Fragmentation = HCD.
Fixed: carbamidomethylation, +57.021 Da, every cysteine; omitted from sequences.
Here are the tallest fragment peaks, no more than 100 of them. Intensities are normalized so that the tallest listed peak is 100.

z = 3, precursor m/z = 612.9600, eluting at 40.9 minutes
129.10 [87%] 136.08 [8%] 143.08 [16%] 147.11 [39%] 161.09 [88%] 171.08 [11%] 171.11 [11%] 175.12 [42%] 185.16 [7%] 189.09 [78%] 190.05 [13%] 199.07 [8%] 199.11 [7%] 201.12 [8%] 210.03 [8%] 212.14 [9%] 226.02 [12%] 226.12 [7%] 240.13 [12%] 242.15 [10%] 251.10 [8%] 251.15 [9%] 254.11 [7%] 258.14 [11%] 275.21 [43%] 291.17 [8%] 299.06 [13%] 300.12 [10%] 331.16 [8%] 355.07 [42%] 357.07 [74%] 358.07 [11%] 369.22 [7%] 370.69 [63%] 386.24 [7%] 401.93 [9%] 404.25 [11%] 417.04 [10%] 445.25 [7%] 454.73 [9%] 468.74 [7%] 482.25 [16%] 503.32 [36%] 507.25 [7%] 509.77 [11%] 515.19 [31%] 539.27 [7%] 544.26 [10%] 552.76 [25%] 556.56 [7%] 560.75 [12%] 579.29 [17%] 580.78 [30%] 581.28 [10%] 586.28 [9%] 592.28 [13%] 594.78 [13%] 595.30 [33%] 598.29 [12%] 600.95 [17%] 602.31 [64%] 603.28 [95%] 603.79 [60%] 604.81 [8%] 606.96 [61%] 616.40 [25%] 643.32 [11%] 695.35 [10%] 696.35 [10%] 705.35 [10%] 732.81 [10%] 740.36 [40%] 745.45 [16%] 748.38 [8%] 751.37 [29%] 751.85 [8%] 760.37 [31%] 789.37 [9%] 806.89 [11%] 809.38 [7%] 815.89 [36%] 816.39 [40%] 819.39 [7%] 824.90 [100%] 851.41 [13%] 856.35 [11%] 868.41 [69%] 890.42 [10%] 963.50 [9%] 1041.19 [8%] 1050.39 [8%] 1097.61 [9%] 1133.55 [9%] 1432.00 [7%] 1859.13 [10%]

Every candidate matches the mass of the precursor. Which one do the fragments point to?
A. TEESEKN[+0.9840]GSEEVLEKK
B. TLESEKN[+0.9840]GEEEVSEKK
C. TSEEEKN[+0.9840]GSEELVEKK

C

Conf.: probable, 90%
Marked peaks: y1-H2O = 129.10, y1 = 147.11, a2 = 161.09, b2-H2O = 171.08, b2 = 189.09, y2 = 275.21, b3-H2O = 300.12, y3-H2O = 386.24, y3 = 404.25, y4 = 503.32, y13(3+) = 507.25, y9(2+) = 509.77, p-H2O(3+) = 606.96, y5 = 616.40, y6 = 745.45, y13-H2O(2+) = 751.37, y13-NH3(2+) = 751.85, y13(2+) = 760.37, y14-H2O(2+) = 815.89, y14-NH3(2+) = 816.39, y14(2+) = 824.90, y15(2+) = 868.41, y10 = 1133.55